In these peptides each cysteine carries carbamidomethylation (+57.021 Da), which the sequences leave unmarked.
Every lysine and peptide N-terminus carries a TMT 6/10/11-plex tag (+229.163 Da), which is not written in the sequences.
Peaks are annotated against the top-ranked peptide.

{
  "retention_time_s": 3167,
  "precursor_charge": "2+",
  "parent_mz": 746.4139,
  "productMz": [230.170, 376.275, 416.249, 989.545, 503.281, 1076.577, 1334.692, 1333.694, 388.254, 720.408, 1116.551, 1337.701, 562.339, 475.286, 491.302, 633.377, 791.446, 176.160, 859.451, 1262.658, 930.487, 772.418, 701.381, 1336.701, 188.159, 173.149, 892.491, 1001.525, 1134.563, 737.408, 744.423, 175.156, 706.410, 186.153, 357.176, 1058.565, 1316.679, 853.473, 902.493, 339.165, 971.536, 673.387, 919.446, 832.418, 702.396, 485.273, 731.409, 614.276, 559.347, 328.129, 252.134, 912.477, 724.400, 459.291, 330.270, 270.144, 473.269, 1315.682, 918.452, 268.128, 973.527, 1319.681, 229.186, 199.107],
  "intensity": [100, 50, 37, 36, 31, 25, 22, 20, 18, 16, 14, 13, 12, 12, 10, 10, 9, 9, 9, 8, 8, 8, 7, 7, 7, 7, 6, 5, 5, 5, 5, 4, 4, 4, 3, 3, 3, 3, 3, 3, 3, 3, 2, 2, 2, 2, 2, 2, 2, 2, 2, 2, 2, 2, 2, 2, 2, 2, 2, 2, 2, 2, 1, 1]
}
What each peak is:
| m/z | ion |
|---|---|
| 376.275 | y1 |
| 491.302 | y2 |
| 562.339 | y3 |
| 633.377 | y4 |
| 720.408 | y5 |
| 791.446 | y6 |
| 892.491 | y7 |
| 989.545 | y8 |
| 1076.577 | y9 |
| 416.249 | b1 |
| 503.281 | b2 |
| 701.381 | b4 |
| 772.418 | b5 |
| 859.451 | b6 |
| 930.487 | b7 |
| 1001.525 | b8 |
| 1116.551 | b9 |
| 702.396 | y5-H2O |
| 971.536 | y8-H2O |
| 1058.565 | y9-H2O |
| 485.273 | b2-H2O |
| 912.477 | b7-H2O |
| 388.254 | a1 |
| 475.286 | a2 |
| 673.387 | a4 |
| 744.423 | a5 |
| 902.493 | a7 |
| 973.527 | a8 |
| 737.408 | p-H2O(2+) |
| 199.107 | PT internal |
| 252.134 | PTA-H2O internal |
| 270.144 | PTA internal |
| 357.176 | SPTA internal |
| 230.170 | cleaved tag |
Top hit: WSPTASAADK (0.99)
Modifications: only the fixed ones
Chemical formula: C61[13C]8H108N14[15N]2O20
Error: -0.2 ppm
Protein: Staphylococcal nuclease domain-containing protein 1 (Tudor-SN, Q9W0S7)
Residues: 165-174
Protein's organism: Drosophila melanogaster
Residues the ladder does not order: none

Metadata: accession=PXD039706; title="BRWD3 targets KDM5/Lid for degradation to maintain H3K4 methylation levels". Biological source: Drosophila melanogaster. Sample details: material: embryos; time: 18-24 h after egg laying; extract: anti-HA immunoprecipitation; mixed conditions: BRWD3-HA IP and Oregon-R control IP, 3 replicates each. Cleavage enzyme: trypsin. Mass spectrometer: Orbitrap Fusion. Fragmentation method: HCD.